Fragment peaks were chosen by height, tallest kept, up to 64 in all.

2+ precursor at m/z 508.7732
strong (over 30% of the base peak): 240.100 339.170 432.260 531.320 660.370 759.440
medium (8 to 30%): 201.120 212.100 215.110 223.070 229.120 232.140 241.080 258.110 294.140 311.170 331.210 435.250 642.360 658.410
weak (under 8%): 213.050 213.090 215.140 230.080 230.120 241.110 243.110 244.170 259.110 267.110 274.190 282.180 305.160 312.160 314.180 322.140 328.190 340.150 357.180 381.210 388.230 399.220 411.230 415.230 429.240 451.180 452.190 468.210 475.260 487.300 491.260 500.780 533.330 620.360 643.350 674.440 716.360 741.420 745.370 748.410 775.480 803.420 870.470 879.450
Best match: EQVEVTVGR
How sure: 0.99
Could also be: none in contention
Modified residues: none
Chemical formula: C42H73N13O16
Calculated mass: 1015.5298 Da
Intensity explained: 74%
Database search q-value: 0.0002
Precursor neutral mass: 1015.532 Da
Order not fixed by the main ion series: E1-Q2, G8-R9
Peak labels:
m/z 660.370: y6
m/z 759.440: y7
m/z 432.260: y4
m/z 531.320: y5
m/z 240.100: b2-H2O
m/z 339.170: b3-H2O
m/z 258.110: b2
m/z 229.120: internal-VE
m/z 232.140: y2
m/z 642.360: y6-H2O
m/z 331.210: y3
m/z 241.080: b2-NH3
m/z 435.250: y8-H2O(2+)
m/z 870.470: y8-NH3
m/z 468.210: b4-H2O
m/z 314.180: y3-NH3
m/z 415.230: y4-NH3
m/z 357.180: b3
m/z 340.150: b3-NH3
m/z 643.350: y6-NH3
m/z 328.190: internal-VEV
m/z 741.420: y7-H2O

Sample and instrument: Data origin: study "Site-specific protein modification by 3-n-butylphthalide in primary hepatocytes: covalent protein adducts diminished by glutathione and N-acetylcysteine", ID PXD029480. Sample organism: Rattus norvegicus. Protease for the digest: trypsin. The peptides were measured on Q Exactive HF-X.